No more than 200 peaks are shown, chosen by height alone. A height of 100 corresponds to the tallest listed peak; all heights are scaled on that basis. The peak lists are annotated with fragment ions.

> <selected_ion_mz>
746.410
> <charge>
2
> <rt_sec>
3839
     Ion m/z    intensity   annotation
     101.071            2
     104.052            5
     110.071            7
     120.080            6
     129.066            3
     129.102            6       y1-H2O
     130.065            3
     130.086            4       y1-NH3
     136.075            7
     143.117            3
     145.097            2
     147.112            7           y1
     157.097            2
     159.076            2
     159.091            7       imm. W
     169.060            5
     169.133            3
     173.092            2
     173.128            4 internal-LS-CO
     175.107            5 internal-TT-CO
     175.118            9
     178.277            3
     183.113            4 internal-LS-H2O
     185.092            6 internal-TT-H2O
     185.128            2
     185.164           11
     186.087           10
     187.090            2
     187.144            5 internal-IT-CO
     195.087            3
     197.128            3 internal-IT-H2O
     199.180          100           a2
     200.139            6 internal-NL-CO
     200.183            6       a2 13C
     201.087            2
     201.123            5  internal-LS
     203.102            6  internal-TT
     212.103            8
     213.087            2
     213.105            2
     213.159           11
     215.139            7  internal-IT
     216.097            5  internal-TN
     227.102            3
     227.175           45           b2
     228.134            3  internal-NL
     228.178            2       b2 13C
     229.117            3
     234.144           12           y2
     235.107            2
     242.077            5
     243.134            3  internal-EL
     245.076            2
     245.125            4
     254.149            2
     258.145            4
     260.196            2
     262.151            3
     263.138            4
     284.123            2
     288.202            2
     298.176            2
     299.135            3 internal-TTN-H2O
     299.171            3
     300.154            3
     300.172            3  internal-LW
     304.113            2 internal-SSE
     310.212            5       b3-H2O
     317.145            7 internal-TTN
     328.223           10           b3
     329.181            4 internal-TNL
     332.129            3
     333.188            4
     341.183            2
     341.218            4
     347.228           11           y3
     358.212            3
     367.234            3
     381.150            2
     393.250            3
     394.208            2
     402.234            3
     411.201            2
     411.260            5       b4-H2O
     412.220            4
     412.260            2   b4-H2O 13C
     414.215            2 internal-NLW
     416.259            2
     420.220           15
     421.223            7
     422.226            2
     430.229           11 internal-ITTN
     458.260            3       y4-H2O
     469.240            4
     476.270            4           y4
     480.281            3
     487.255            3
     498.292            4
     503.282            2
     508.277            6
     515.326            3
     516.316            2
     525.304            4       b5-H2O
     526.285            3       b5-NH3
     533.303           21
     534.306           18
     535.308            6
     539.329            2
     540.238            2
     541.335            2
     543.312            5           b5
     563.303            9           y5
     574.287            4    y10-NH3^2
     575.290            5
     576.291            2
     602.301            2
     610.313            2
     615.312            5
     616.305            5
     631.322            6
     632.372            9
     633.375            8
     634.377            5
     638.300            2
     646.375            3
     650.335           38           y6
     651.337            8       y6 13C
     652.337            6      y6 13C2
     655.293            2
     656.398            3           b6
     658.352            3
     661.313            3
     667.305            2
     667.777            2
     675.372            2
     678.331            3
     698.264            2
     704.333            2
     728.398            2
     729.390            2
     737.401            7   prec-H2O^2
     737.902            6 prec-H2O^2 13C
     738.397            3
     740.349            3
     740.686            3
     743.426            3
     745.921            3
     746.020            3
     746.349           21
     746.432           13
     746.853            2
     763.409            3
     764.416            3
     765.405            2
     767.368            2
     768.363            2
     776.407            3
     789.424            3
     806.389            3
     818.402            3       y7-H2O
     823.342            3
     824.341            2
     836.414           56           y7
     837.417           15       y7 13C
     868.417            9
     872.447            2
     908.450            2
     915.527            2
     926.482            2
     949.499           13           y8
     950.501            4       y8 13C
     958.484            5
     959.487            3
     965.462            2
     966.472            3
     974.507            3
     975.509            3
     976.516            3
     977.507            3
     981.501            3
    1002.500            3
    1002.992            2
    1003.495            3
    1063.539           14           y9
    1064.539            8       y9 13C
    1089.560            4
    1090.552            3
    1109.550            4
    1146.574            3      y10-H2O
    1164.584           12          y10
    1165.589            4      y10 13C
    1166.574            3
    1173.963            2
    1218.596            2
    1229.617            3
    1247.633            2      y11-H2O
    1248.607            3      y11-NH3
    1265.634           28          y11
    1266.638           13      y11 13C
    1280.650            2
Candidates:
1) IITTNLWSSELSK (prob. 0.99)
Chemical formula: C67H110N16O22 | Backbone bonds with an ion: 11 of 12 | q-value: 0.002 | Measured neutral mass: 1490.805 Da | Stretches of unproven order: none

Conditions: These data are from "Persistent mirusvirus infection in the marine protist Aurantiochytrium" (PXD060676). The sample: organism: Aurantiochytrium limacinum; strain: ATCC MYA-1381. The proteins were cleaved with trypsin. Precursors were fragmented using HCD; instrument: Orbitrap Fusion Lumos.